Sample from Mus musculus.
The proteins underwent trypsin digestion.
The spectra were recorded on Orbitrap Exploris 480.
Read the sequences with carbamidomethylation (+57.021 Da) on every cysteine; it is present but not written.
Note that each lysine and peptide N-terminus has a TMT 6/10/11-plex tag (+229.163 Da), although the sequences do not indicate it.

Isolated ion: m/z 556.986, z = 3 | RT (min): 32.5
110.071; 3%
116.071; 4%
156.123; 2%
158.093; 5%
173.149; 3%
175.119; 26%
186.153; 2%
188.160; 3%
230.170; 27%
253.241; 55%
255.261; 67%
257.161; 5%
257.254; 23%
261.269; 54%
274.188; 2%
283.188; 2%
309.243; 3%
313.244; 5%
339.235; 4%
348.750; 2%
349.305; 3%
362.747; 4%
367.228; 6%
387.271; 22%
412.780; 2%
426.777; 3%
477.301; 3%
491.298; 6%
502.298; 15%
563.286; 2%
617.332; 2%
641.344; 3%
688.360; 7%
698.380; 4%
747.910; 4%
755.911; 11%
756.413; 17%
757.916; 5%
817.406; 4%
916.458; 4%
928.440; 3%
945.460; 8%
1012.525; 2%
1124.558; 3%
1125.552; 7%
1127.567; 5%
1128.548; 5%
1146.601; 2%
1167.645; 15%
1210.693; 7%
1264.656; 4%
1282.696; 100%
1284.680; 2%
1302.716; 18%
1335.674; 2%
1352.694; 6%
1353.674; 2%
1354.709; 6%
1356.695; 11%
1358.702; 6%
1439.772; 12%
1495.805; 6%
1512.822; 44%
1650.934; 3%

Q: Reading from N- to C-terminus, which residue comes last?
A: Arginine, symbol R.

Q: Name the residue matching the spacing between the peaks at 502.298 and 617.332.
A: The separation is 115.034, consistent with aspartate (D) at residue mass 115.027.

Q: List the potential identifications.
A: HKQEADDIVR (confidence 0.99)

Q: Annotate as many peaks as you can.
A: b7 = 1282.696, cleaved tag = 230.170, y1 = 175.119, y3 = 387.271, y9 = 1302.716, y4 = 502.298, b6 = 1167.645, y8 = 945.460, y6 = 688.360, b4 2+ = 491.298, b1 = 367.228, y1-NH3 = 158.093, y2-NH3 = 257.161, b9 2+ = 747.910, b8 2+ = 698.380, b7-H2O = 1264.656, y7 = 817.406, b2 2+ = 362.747, a1 = 339.235, imm H = 110.071, b3 2+ = 426.777, y8-NH3 = 928.440, y2 = 274.188, y5 = 617.332

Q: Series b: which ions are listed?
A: b1, b2, b3, b4, b6, b7, b8 and b9.

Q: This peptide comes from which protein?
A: Laminin subunit gamma-1 (Lamc1, P02468), residues 1188 to 1197.

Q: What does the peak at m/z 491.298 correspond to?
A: The m/z 491.298 peak is b4 2+, meaning the first 4 residues (HKQE), charge 2+.

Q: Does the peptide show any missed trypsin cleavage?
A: 1 left uncut: after K2.